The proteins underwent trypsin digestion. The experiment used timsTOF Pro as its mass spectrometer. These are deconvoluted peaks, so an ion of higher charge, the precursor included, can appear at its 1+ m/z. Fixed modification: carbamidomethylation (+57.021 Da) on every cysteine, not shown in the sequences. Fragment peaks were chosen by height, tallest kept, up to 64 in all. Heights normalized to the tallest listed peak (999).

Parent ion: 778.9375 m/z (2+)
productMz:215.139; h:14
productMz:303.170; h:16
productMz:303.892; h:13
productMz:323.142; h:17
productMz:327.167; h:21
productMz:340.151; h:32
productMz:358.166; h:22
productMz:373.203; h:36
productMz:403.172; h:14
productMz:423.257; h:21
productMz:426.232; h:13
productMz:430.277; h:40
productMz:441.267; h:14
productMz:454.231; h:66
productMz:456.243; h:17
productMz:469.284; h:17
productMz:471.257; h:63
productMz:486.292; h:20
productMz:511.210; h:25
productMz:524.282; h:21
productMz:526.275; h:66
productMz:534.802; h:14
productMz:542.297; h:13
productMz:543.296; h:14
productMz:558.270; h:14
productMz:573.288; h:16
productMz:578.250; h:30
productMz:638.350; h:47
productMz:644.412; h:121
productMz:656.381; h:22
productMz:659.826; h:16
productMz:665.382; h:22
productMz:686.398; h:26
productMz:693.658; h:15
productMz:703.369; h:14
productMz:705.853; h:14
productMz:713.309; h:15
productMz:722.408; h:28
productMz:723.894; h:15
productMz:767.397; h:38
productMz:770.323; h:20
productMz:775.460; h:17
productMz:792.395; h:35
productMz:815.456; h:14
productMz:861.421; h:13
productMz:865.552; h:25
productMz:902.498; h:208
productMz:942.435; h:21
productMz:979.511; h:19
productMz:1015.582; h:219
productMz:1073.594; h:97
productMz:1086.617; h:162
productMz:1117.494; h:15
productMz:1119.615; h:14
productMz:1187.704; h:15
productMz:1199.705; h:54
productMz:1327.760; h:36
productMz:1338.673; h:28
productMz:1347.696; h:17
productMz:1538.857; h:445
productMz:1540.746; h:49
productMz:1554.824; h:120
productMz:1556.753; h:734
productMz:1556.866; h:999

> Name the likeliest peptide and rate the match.
* QTQLALEEK(hib)AALR - very likely, 90%

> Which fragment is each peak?
y4 430.277
y5 644.412
y7 902.498
y8 1015.582
y9 1086.617
y10 1199.705
y11 1327.760
b4 471.257
b5 542.297
y9-H2O^2 534.802
b4-NH3 454.231
b5-H2O 524.282
b6-NH3 638.350
b7-NH3 767.397
parent 1556.866

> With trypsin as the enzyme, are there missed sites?
None present.